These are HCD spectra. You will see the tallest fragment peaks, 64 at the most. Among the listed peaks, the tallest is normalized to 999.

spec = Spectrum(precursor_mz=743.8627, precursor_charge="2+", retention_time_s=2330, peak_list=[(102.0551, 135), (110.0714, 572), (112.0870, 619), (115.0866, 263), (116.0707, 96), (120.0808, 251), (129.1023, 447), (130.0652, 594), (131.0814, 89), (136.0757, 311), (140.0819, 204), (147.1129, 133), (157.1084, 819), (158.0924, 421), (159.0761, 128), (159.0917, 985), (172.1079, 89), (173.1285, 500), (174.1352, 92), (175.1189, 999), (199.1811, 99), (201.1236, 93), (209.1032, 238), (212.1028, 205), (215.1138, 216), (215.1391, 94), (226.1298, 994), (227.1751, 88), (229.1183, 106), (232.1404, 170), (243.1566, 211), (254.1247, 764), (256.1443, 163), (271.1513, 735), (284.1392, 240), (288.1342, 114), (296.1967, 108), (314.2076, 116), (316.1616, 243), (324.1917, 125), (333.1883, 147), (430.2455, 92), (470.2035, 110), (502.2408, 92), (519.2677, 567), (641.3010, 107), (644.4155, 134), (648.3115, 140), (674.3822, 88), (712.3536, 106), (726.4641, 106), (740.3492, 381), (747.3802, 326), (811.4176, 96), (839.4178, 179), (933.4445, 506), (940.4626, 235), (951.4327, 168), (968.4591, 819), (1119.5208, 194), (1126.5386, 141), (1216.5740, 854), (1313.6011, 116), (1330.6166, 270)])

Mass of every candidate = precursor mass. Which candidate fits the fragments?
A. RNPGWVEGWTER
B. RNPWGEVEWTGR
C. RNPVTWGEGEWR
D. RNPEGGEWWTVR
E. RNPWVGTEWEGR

B = RNPWGEVEWTGR. Matching the b and y ions to the spectrum gives 7 for A, 14 for B, 8 for C, 7 for D and 10 for E.

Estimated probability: 99%
Assigned peaks: 102.0551: immonium E | 112.0870: immonium R-NH3 | 131.0814: internal-TG-CO | 157.1084: y1-H2O | 158.0924: y1-NH3 | 159.0761: internal-TG | 159.0917: immonium W | 175.1189: y1 | 201.1236: internal-EV-CO | 212.1028: internal-NP | 215.1138: y2-NH3 | 229.1183: internal-EV | 232.1404: y2 | 243.1566: a2 | 254.1247: b2-NH3 | 256.1443: internal-PW-CO | 271.1513: b2 | 284.1392: internal-PW | 288.1342: internal-WT | 316.1616: y3-NH3 | 333.1883: y3 | 470.2035: internal-PWGE | 502.2408: y4-NH3 | 519.2677: y4 | 648.3115: y5 | 712.3536: a6 | 740.3492: b6 | 747.3802: y6 | 811.4176: a7 | 839.4178: b7 | 933.4445: y8 | 940.4626: a8 | 951.4327: b8-NH3 | 968.4591: b8 | 1119.5208: y9 | 1216.5740: y10 | 1313.6011: y11-NH3 | 1330.6166: y11